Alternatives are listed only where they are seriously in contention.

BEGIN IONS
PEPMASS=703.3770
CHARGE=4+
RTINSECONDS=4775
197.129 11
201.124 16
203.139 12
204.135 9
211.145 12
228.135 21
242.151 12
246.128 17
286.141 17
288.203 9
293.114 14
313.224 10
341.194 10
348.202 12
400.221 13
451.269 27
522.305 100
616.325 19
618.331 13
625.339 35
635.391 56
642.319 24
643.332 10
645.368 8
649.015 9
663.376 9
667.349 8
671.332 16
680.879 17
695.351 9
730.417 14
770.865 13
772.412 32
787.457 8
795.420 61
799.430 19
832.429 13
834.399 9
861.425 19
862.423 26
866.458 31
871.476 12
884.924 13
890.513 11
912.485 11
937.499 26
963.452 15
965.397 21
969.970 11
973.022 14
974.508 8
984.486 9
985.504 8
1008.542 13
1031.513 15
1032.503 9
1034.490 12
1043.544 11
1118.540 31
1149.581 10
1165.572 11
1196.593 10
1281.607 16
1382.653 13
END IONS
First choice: PIHTTILNPHVHVIGEDAAC(cam)IAYIR
Match probability: 0.99
PTMs: carbamidomethylation on C20
Theoretical neutral mass: 2809.4698 Da
Precursor error: +3.2 ppm
Share of listed intensity explained: 45%
Backbone bonds with an ion: 13 of 24
Annotated peaks: 522.31 y(4), 795.42 y(6), 635.39 y(5), 625.34 b(17)+++, 866.46 y(7), 451.27 y(3), 937.50 y(8), 228.14 int LN, 680.88 b(12)++, 730.42 b(13)++, 973.02 b(18)++, 1008.54 b(19)++, 348.20 b(3), 871.48 b(16)-NH3++, 211.15 b(2), 890.51 b(8), 288.20 y(2), 649.02 b(18)+++, 663.38 b(6), 645.37 b(6)-H2O

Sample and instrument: Sample species: Homo sapiens. Conditions of this sample: time: 7 h; method: label-free. Proteolysis: trypsin. MS2 fragmentation method: HCD.